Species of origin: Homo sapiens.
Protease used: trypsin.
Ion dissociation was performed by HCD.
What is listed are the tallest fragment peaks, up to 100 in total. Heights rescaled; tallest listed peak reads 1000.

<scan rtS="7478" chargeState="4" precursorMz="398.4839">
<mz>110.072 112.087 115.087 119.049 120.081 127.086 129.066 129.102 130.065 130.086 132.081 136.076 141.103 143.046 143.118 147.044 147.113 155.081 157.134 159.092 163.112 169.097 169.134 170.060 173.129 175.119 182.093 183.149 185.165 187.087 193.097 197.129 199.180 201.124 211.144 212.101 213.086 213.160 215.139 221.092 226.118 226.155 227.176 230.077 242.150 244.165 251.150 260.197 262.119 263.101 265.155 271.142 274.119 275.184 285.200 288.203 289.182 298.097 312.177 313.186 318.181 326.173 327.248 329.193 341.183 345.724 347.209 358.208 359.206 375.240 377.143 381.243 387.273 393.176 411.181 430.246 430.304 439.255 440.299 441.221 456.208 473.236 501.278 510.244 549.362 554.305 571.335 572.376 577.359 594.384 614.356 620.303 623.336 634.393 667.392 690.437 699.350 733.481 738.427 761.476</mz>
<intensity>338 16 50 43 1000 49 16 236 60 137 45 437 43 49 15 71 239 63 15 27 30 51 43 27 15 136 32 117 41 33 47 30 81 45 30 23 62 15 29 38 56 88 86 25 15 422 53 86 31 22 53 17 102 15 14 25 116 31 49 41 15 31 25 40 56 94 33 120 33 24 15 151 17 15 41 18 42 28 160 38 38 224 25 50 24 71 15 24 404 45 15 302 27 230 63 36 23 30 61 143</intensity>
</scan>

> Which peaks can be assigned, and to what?
m/z 147.11: y1 +K
m/z 244.17: y2 +P
m/z 358.21: y3 +N
m/z 473.24: y4 +D
m/z 620.30: y5 +F
m/z 440.30: b4
m/z 577.36: b5 +H
m/z 289.18: b5 2+
m/z 690.44: b6 +L
m/z 345.72: b6 2+
m/z 761.48: b7 +A
m/z 381.24: b7 2+
m/z 129.10: y1-H2O
m/z 130.09: y1-NH3
m/z 226.16: y2-H2O
m/z 341.18: y3-NH3
m/z 456.21: y4-NH3
m/z 120.08: b2-NH3 2+
m/z 549.36: a5
m/z 733.48: a7
m/z 141.10: internal AP-CO
m/z 169.10: internal AP
m/z 183.15: internal PL-CO
m/z 185.17: internal VL-CO
m/z 211.14: internal PL
m/z 212.10: internal NP
m/z 213.16: internal VL
m/z 230.08: internal DN
m/z 251.15: internal HL
m/z 263.10: internal FD
m/z 377.14: internal FDN
m/z 110.07: imm(H)
m/z 112.09: imm(R-NH3)

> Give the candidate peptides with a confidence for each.
RVLAHLAPLFDNPK - almost certain

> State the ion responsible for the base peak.
For m/z 120.081, the assignment is b2-NH3 2+: the first 2 residues (RV), charge 2+ after loss of ammonia.

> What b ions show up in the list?
b4, b5, b6 and b7.

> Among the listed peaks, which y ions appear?
y1, y2, y3, y4 and y5.

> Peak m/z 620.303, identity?
The ion y5 gives the peak at m/z 620.303; it corresponds to the last 5 residues (FDNPK), charge 1+.